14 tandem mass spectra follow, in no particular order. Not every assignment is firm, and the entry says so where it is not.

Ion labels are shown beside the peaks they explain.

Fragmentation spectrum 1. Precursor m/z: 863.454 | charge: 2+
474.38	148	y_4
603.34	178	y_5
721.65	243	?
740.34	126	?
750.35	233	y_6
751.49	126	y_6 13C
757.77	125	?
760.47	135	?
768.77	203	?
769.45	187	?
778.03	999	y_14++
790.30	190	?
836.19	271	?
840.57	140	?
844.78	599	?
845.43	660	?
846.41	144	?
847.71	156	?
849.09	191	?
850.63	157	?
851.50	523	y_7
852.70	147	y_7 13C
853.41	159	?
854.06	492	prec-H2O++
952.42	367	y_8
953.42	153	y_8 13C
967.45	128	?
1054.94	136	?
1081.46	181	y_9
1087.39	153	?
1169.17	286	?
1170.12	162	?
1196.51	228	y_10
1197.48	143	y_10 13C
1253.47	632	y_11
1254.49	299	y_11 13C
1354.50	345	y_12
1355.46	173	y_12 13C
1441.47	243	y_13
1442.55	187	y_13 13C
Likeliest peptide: AVLSTGDETTFETLLK at M+1 99%
Formula: C76H125N17O28; Bonds covered: 11 of 15

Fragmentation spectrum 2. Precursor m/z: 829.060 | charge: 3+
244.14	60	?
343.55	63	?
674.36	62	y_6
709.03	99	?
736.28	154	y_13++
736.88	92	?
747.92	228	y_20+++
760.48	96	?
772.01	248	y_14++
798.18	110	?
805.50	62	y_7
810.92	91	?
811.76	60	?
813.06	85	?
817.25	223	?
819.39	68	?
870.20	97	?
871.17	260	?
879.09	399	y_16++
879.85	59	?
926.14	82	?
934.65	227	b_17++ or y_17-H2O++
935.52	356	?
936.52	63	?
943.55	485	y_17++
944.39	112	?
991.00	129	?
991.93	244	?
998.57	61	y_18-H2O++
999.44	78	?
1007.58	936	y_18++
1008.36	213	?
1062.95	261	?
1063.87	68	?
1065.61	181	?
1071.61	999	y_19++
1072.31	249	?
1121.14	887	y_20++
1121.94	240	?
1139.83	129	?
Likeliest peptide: DQVQQELTASMTYLAMGAHFSR at M+1 90%
Formula: C106H166N30O35S2; Bonds covered: 9 of 21; Taxon: Bemisia tabaci

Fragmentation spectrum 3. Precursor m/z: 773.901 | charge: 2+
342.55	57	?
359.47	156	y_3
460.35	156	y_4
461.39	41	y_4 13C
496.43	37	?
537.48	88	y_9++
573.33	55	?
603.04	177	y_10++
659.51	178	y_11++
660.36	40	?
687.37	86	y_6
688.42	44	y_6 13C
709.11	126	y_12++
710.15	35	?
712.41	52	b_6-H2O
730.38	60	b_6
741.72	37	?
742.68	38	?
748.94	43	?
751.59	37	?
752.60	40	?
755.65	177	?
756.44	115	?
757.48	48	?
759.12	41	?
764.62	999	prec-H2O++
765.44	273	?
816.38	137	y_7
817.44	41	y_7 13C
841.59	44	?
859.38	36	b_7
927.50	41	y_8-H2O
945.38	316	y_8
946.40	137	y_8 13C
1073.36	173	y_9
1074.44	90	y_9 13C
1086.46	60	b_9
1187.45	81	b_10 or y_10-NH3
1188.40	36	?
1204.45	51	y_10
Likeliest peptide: EVLMKEENITPSR at M+1 99%
Formula: C65H112N18O23S; Bonds covered: 9 of 12; Taxon: Bemisia tabaci

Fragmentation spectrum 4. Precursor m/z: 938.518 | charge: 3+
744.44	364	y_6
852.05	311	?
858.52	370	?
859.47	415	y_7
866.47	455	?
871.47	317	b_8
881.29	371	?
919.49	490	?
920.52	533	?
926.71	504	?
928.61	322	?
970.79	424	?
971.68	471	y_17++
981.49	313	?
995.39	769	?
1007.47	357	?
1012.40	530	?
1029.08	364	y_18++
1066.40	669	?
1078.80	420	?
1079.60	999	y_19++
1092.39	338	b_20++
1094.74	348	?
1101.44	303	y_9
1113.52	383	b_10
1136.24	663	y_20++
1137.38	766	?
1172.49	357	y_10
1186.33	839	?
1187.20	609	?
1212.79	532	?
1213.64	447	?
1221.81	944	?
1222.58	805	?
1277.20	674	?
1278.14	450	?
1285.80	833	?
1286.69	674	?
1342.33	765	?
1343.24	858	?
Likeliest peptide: KLQATITDLELSLDVANKN[+0.9840]NLELQK at M+1 45% / KLQATITDLELSLDVANKNN[+0.9840]LELQK at M+1 20% / KLQATITDLELSLDVAN[+0.9840]KNNLELQK at M+1 20%
Taxon: Bemisia tabaci

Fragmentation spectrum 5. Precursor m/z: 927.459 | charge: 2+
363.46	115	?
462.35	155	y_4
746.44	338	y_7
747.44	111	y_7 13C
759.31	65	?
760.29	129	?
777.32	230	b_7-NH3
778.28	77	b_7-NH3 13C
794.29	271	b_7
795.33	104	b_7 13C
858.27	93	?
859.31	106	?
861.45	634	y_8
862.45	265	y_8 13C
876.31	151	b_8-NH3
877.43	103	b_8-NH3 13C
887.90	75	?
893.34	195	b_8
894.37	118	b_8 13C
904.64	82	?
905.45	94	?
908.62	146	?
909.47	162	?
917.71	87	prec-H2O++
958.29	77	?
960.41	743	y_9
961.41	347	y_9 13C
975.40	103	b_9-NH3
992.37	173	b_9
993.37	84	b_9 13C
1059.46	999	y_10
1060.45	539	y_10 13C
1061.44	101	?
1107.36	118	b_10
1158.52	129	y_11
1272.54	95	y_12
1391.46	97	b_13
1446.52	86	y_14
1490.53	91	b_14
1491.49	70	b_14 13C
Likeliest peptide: YNESSNVVVDGNIVTSR at M+1 98%
Formula: C77H125N23O30; Bonds covered: 9 of 16; Taxon: Bemisia tabaci

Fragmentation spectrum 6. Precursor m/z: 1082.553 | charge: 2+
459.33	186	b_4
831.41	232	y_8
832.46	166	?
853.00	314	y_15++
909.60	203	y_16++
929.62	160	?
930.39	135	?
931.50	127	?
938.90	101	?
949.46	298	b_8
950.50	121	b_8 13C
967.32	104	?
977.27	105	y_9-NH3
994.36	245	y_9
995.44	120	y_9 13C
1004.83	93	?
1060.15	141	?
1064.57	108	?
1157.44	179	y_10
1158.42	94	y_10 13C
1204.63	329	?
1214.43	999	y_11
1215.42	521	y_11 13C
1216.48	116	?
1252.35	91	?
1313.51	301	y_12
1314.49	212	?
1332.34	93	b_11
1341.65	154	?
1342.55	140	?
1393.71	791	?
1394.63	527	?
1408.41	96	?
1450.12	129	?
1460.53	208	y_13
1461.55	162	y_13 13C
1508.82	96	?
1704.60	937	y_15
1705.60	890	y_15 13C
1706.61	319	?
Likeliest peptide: TPFLPFFVGYYGNNIQSAK at M+1 90%
Formula: C105H147N23O27; Bonds covered: 8 of 18

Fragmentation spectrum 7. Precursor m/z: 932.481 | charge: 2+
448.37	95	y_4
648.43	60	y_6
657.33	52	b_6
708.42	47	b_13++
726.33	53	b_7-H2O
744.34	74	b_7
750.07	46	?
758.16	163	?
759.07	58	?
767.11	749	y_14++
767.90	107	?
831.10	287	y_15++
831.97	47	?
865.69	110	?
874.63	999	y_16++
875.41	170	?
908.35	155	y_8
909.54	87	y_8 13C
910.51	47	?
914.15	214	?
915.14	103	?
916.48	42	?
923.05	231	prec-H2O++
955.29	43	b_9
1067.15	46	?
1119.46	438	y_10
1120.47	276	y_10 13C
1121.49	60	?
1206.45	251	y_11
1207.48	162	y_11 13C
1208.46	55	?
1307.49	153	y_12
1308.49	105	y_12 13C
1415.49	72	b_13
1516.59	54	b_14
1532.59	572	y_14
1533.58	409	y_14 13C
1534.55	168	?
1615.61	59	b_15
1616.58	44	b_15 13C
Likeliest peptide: DSKPQTSPNPYTVTVTK at M+1 99%
Formula: C81H131N21O29; Bonds covered: 11 of 16; Taxon: Bemisia tabaci

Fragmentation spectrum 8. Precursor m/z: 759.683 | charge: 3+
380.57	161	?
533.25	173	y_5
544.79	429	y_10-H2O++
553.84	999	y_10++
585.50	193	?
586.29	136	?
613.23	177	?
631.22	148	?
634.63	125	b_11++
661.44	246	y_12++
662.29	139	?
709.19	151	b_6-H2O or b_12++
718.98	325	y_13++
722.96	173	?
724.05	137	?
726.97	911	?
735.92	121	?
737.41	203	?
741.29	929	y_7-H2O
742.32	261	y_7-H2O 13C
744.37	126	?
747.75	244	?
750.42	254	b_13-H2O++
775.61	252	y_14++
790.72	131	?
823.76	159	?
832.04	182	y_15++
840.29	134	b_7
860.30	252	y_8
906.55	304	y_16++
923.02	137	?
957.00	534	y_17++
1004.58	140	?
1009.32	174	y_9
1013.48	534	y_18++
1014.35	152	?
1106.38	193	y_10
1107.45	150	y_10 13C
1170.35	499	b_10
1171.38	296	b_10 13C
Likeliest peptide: SYLTC[+45.9877]LLDKSPC[+45.9877]TPEGSELK at M+1 99%
Formula: C96H158N22O33S4; Bonds covered: 11 of 19

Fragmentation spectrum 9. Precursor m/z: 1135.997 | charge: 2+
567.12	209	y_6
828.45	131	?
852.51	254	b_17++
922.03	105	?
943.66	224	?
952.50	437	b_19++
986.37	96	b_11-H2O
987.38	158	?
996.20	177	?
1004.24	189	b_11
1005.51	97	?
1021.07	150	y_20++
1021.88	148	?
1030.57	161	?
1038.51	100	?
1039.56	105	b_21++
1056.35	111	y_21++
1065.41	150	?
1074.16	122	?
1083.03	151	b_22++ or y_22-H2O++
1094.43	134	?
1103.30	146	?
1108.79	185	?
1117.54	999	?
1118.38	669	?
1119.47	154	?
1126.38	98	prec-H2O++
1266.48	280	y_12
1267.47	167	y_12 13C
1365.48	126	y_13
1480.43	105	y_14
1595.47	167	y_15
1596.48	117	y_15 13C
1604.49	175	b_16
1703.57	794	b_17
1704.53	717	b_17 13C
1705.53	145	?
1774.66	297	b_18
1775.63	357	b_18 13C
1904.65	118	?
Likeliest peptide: SAAASSSIDDVNDKENVAESSSS at M+1 99%
Formula: C88H144N26O44; Bonds covered: 11 of 22; Taxon: Bemisia tabaci

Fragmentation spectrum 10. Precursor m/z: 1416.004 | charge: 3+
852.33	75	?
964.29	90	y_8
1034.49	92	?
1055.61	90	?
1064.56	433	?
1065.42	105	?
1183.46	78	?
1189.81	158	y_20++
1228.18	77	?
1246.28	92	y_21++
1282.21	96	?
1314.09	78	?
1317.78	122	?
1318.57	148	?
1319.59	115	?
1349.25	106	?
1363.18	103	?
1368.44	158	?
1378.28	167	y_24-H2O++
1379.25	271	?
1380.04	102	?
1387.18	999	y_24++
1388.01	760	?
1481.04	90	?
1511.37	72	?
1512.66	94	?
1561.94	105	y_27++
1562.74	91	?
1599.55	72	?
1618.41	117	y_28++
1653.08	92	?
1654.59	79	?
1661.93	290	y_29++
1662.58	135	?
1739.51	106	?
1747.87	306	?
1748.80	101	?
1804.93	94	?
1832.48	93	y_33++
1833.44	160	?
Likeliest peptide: AAFQYGLGNSLYADPNAIGHFDSETLQHYVQNNFTANR at M+2 25% / AAFQYGLGN[+0.9840]SLYADPNAIGHFDSETLQHYVQNNFTANR at M+1 20%

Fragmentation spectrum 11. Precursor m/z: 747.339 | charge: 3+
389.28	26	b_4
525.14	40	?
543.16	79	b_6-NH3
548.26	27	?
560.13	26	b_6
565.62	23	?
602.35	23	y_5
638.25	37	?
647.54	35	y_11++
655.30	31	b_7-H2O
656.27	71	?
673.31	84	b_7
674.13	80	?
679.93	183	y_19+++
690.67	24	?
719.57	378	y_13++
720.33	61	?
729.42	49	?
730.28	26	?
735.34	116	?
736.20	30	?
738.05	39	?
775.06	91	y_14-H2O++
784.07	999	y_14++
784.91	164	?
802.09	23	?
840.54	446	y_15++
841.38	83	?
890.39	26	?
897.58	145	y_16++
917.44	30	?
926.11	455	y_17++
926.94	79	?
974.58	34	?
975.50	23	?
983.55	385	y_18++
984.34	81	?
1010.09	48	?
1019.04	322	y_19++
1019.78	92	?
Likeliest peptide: SDADGNIEGSYWGIGDDGVRR at M+1 99%
Formula: C93H139N29O36; Bonds covered: 9 of 20; Taxon: Bemisia tabaci

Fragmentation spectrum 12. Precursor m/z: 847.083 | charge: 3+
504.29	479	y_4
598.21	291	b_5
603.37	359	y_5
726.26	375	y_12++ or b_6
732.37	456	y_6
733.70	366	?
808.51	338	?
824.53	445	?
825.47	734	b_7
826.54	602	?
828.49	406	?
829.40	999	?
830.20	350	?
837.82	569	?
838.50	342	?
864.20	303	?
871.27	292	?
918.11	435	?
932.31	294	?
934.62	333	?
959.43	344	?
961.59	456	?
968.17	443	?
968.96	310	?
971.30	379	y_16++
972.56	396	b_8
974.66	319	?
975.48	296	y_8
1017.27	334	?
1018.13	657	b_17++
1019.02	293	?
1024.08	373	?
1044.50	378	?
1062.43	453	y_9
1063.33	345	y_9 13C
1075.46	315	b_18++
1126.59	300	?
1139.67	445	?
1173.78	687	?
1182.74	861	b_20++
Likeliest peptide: IEQNLQVFDFELSDQEVDTLR at M+1 90%
Formula: C111H172N28O40; Bonds covered: 10 of 20; Taxon: Bemisia tabaci

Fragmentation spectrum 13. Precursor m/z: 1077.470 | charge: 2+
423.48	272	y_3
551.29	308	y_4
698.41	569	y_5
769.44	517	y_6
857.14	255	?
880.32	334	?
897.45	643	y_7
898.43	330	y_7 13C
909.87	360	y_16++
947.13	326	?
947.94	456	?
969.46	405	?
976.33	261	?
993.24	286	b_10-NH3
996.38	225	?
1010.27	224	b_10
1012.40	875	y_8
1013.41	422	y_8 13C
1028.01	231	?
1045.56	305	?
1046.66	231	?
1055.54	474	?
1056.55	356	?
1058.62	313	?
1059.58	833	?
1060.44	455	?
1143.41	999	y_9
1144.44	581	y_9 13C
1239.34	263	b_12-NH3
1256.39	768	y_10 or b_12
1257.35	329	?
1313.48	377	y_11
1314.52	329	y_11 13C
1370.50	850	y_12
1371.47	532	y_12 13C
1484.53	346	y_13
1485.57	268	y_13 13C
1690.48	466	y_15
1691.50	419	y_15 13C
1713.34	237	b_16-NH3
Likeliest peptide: YGNQGC[+45.9877]NGGLMDQAFQYIK at M+1 70% / YGNQGC[+45.9877]N[+0.9840]GGLMDQAFQYIK 15% / YGN[+0.9840]QGC[+45.9877]NGGLMDQAFQYIK 10%
Taxon: Bemisia tabaci

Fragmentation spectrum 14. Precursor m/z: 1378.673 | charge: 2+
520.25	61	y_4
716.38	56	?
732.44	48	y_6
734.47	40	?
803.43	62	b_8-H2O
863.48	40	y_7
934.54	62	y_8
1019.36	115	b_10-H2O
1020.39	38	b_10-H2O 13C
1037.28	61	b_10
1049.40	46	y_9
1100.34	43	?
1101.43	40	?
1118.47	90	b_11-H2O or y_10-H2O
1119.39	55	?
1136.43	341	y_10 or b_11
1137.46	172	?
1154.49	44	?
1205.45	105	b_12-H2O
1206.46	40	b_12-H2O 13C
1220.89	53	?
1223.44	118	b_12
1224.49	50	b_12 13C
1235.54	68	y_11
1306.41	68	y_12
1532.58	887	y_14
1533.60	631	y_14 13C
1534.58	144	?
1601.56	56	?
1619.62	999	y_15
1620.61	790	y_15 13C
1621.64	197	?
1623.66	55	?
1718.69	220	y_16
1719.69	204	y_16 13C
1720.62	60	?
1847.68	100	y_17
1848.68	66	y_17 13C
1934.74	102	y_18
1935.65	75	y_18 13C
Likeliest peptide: EFVSSAISSEVSPEAVSDAMLVELMK at M+1 99%
Formula: C119H195N27O43S2; Bonds covered: 12 of 25; Taxon: Bemisia tabaci

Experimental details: organism=Bemisia tabaci. Adults ground in liquid nitrogen, TCA-acetone precipitation, urea solubilisation, DTT reduction, MMTS blocking, trypsin digestion, SPE desalting; nanoLC C18 on LTQ Orbitrap Velos, top-10 DDA, triplicate injections with blanks. The sample: material: whole adult insects; medium: cotton seedlings. The proteins were cleaved with trypsin. MS used: LTQ Orbitrap Velos. Low-resolution MS/MS; allow 0.5 m/z on fragment masses.